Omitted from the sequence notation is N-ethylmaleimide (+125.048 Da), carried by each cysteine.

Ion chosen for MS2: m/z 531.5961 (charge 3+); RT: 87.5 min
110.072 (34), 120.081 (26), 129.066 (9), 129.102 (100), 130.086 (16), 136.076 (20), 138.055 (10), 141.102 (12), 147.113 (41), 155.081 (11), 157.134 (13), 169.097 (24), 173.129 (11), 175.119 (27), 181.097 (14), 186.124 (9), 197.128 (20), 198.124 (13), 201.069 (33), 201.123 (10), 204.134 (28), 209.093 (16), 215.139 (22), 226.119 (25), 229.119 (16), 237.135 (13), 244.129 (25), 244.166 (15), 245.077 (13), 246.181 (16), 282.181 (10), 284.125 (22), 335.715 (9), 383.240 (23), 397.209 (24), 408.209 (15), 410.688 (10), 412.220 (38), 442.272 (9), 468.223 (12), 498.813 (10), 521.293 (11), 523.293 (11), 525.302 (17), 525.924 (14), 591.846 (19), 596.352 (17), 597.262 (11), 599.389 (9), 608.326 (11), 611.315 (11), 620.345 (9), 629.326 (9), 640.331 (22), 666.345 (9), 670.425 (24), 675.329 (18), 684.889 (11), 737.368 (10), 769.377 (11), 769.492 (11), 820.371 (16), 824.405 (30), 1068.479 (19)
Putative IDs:
1. KDPALDECNVHVK (very strong)
Modifications: only the fixed ones
Formula: C68H109N19O23S
Mass error: +0.0 ppm
Intensity explained: 47%
Neutral mass: 1591.766 Da
Order not shown by the fragments: K1-D2, P3-A4, N9-V10
What each peak is: 147.113 y1; 246.181 y2; 383.240 y3; 596.352 y5; 824.405 y6; 1068.479 y8; 675.329 y11++; 244.129 b2; 412.220 b4; 525.302 b5; 640.331 b6; 769.377 b7; 129.102 y1-H2O; 130.086 y1-NH3; 468.223 y7-H2O++; 226.119 b2-H2O; 597.262 b10-NH3++; 525.924 precursor-NH3+++; 282.181 internal PAL; 284.125 internal DPA; 397.209 internal DPAL; 110.072 Imm-H
Likely interfering peptide: EIRTELDESISSSK [z=3] - 408.209 y4; 521.293 y5; 608.326 y6; 629.326 b5; 737.368 y7

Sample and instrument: Species of origin: Drosophila melanogaster. The sample: strain: S2R+; material: cells; genotype: control knockdown (lacZ dsRNA). The digest was prepared with trypsin. Instrument: Q Exactive Plus, HCD.